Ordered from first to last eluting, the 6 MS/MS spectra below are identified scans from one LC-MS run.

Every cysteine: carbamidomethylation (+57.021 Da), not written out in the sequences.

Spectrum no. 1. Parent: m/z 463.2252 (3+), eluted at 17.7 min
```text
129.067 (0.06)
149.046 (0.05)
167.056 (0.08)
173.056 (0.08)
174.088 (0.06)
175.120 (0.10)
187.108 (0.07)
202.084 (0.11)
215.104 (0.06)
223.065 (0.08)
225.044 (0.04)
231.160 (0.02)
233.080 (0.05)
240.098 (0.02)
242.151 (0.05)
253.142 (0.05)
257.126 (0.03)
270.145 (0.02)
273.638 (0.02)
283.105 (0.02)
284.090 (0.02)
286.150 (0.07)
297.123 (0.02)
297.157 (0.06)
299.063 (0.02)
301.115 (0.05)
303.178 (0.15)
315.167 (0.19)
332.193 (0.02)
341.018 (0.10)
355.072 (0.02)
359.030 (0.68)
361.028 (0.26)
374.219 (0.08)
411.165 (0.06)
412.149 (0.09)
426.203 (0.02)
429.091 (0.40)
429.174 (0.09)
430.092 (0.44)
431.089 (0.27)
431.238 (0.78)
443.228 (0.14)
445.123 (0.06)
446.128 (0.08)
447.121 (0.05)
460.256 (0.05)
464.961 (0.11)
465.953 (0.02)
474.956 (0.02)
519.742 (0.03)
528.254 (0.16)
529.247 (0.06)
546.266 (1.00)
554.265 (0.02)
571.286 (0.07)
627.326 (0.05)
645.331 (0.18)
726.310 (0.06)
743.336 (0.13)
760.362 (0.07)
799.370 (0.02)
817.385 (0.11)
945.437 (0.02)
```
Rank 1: NSLQQGDVDGAQR 99%
Peaks accounted for: 129.067 -> internal GA | 173.056 -> internal GD | 174.088 -> a2+ | 175.120 -> y1+ | 187.108 -> internal DV-CO | 202.084 -> b2+ | 215.104 -> internal DV | 242.151 -> internal LQ | 257.126 -> internal QQ | 273.638 -> y5++ | 286.150 -> y2-NH3+ | 297.157 -> b3-H2O+ | 301.115 -> internal QGD | 303.178 -> y2+ | 315.167 -> b3+ | 374.219 -> y3+ | 426.203 -> b4-NH3+ | 429.174 -> internal QQGD | 431.238 -> y4+ | 443.228 -> b4+ | 528.254 -> y5-H2O+ | 546.266 -> y5+ | 554.265 -> b5-NH3+ | 571.286 -> b5+ | 627.326 -> y6-H2O+ | 645.331 -> y6+ | 726.310 -> b7-NH3+ | 743.336 -> b7+ | 760.362 -> y7+ | 799.370 -> y8-H2O+ | 817.385 -> y8+ | 945.437 -> y9+

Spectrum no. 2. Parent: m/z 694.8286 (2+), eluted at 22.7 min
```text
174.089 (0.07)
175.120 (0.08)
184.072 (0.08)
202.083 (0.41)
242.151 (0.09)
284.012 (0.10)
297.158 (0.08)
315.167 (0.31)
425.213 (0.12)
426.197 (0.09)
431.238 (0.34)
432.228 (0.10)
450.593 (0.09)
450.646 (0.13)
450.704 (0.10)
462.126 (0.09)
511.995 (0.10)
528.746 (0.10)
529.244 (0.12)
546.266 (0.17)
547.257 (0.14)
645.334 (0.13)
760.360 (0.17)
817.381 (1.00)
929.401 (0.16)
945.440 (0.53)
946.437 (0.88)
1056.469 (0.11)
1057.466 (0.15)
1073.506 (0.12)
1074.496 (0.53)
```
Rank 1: NSLQQ(deam)GDVDGAQR 90%
Peaks accounted for: 174.089 -> a2+ | 175.120 -> y1+ | 184.072 -> b2-H2O+ | 202.083 -> b2+ | 242.151 -> internal LQ | 297.158 -> b3-H2O+ | 315.167 -> b3+ | 425.213 -> b4-H2O+ | 426.197 -> b4-NH3+ | 431.238 -> y4+ | 528.746 -> y10-H2O++ | 529.244 -> y5-NH3+ | 546.266 -> y5+ | 645.334 -> y6+ | 760.360 -> y7+ | 817.381 -> y8+ | 929.401 -> y9-NH3+ | 946.437 -> y9+ | 1056.469 -> y10-H2O+ | 1057.466 -> y10-NH3+ | 1074.496 -> y10+

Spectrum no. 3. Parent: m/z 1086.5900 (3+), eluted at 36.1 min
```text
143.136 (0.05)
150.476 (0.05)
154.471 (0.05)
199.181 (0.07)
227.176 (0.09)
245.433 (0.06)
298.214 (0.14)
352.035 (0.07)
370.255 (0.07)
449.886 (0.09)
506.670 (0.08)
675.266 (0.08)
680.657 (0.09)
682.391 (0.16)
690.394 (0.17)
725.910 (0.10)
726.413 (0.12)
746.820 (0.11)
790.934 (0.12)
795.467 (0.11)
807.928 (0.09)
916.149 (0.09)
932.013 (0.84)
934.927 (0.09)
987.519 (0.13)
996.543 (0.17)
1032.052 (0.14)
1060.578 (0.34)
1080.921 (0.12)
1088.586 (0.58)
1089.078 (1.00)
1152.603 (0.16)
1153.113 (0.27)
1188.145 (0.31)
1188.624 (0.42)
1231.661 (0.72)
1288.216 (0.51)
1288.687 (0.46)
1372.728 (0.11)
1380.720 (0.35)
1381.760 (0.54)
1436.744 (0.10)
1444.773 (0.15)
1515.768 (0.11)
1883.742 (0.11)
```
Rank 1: ILAAQGQLSAQGGAQPSVEAPAAPRPTATQLTR via the M+1 peak 85% or ILAAQGQLSAQGGAQ(deam)PSVEAPAAPRPTATQLTR 5%
Peaks accounted for (best match): 199.181 -> a2+ | 227.176 -> b2+ | 298.214 -> b3+ | 682.391 -> b7+ | 690.394 -> y13++ | 725.910 -> y14++ | 726.413 -> y14++ iso1 | 795.467 -> b8+ | 932.013 -> y18++ | 987.519 -> y19-NH3++ | 1088.586 -> y22++ | 1152.603 -> y23++ | 1153.113 -> y23++ iso1 | 1188.145 -> y24++ | 1231.661 -> y25++ | 1380.720 -> y28++ | 1444.773 -> y29++ | 1515.768 -> y31++

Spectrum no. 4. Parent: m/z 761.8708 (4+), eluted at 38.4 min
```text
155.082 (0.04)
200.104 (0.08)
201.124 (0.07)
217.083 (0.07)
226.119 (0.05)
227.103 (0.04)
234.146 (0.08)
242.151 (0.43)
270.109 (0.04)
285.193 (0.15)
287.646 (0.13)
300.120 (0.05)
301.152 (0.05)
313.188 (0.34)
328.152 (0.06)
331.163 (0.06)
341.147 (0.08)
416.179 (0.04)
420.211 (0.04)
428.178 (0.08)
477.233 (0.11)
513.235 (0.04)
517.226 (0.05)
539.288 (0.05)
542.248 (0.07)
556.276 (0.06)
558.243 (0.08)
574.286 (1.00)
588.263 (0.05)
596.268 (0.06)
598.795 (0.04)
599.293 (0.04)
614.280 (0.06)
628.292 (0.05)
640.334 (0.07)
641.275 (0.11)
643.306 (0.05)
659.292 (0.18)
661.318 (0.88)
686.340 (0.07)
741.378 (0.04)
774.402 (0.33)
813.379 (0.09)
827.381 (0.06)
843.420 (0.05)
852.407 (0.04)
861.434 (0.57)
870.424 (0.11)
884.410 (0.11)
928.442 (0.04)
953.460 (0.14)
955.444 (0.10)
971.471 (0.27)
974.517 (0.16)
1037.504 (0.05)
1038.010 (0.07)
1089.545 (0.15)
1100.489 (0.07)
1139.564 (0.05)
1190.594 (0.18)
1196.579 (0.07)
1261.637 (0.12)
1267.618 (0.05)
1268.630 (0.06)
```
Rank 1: AGLAPETTETPAGASETAQATDLSLSPGGESK 99%
Peaks accounted for: 155.082 -> internal PG | 200.104 -> internal AQ | 201.124 -> internal LS | 217.083 -> internal SE | 226.119 -> internal PAG | 227.103 -> internal PE | 234.146 -> y2+ | 242.151 -> b3+ | 285.193 -> a4+ | 287.646 -> y6++ | 301.152 -> internal TAQ | 313.188 -> b4+ | 328.152 -> internal PET | 331.163 -> y7++ | 341.147 -> internal PGGE | 416.179 -> internal QATD | 420.211 -> y4+ | 428.178 -> internal PGGES | 477.233 -> y5+ | 513.235 -> internal PAGASE | 539.288 -> b6+ | 556.276 -> y6-H2O+ | 558.243 -> internal PETTE | 574.286 -> y6+ | 640.334 -> b7+ | 643.306 -> y7-H2O+ | 659.292 -> internal PETTET | 661.318 -> y7+ | 686.340 -> y14-H2O++ | 741.378 -> b8+ | 774.402 -> y8+ | 843.420 -> y9-H2O+ | 852.407 -> b9-H2O+ | 861.434 -> y9+ | 870.424 -> b9+ | 953.460 -> y20++ | 971.471 -> b10+ | 974.517 -> y10+ | 1037.504 -> y22++ | 1038.010 -> y22++ iso1 | 1089.545 -> y11+ | 1139.564 -> b12+ | 1190.594 -> y12+ | 1196.579 -> b13+ | 1261.637 -> y13+ | 1267.618 -> b14+ | 1268.630 -> b14+ iso1

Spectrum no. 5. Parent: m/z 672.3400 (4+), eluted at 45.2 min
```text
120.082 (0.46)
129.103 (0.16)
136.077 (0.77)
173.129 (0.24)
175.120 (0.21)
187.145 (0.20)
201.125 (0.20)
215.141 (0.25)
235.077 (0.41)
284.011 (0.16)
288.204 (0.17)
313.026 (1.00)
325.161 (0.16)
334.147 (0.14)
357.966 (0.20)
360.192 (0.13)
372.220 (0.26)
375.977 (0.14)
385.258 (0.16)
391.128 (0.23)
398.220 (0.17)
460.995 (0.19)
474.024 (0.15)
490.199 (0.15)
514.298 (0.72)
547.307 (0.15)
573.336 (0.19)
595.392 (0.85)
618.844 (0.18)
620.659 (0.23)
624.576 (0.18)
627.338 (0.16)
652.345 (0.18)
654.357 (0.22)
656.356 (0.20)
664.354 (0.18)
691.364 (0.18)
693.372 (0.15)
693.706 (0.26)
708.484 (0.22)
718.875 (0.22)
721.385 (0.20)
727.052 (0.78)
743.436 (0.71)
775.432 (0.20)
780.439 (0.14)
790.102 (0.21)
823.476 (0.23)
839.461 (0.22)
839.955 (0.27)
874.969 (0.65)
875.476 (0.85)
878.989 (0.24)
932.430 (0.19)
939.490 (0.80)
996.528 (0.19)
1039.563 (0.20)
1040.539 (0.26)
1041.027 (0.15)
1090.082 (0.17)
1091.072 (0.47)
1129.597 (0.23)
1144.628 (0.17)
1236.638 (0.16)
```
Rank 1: SSM(ox)SVTSLEAELQAKIQESHPELR 90%
Peaks accounted for: 175.120 -> y1+ | 288.204 -> y2+ | 334.147 -> internal M(ox)SV | 391.128 -> b4-H2O+ | 490.199 -> b5-H2O+ | 514.298 -> y4+ | 618.844 -> y10++ | 654.357 -> y11++ | 664.354 -> y17+++ | 693.372 -> y18+++ | 693.706 -> y18+++ iso1 | 727.052 -> y19+++ | 839.461 -> y14++ | 839.955 -> y14++ iso1 | 874.969 -> y15++ | 875.476 -> y15++ iso1 | 939.490 -> y16++ | 1039.563 -> y18++ | 1090.082 -> y19++

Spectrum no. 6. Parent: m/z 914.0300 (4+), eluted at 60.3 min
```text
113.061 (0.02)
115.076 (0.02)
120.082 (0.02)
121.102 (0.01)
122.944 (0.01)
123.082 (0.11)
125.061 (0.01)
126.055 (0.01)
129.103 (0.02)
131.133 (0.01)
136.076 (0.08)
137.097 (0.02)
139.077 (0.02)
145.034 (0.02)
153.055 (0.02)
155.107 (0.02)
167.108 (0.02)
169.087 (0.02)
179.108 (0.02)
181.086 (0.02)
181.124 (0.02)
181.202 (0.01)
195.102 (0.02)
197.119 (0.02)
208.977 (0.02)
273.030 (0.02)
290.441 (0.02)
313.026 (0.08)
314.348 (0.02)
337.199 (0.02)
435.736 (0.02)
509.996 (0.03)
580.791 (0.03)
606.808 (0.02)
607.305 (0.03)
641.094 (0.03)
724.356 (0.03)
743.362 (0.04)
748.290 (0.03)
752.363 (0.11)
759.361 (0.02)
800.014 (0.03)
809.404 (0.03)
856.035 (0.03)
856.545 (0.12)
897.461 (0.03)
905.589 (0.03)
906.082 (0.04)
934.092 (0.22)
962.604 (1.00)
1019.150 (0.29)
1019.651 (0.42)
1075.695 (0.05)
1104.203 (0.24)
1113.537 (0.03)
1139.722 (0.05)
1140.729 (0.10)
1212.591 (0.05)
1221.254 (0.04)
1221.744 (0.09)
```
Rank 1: TDPSETKPWAVYAGLLGGVIMILIMVVILQLRR 90%
Peaks accounted for: 136.076 -> imm(Y) | 606.808 -> b11++ | 607.305 -> b11++ iso1 | 743.362 -> b14-H2O++ | 752.363 -> b14++ | 759.361 -> b7+ | 856.035 -> y14++ | 905.589 -> y15++ | 934.092 -> y16++ | 962.604 -> y17++ | 1019.150 -> y18++ | 1019.651 -> y18++ iso1 | 1075.695 -> y19++ | 1104.203 -> y20++ | 1113.537 -> b10+ | 1139.722 -> y21++ | 1212.591 -> b11+ | 1221.254 -> y22++

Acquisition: Origin (species): Homo sapiens. The sample was digested using trypsin. The technique used to fragment the peptides was HCD.